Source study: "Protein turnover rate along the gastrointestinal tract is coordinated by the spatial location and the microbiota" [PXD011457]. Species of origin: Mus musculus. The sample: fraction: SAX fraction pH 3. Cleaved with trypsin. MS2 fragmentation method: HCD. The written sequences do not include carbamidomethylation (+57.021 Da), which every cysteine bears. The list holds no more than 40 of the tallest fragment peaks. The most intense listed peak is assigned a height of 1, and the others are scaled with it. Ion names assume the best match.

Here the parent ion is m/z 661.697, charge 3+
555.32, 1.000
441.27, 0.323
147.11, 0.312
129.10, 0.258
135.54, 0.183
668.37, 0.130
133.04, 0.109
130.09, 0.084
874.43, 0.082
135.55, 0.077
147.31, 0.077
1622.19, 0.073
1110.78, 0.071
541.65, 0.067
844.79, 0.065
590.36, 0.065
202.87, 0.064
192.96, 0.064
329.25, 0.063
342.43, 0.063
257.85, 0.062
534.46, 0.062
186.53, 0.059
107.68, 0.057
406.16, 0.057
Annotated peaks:
147.11 y1+ +K
874.43 y7+
441.27 b7++
555.32 b9++ +LD
668.37 b11++ +PE
129.10 y1-H2O+
130.09 y1-NH3+
133.04 imm. C(cam)
Leading candidate: RVRQLLDLDPEVECLK
Assignment confidence: very likely
Other candidates: -
Modifications: only the fixed ones; Elemental formula: C85H147N25O27S; Calculated mass: 1982.0619 Da; Share of listed intensity explained: 65%; Bond coverage: 4 of 15; Organism: Mus musculus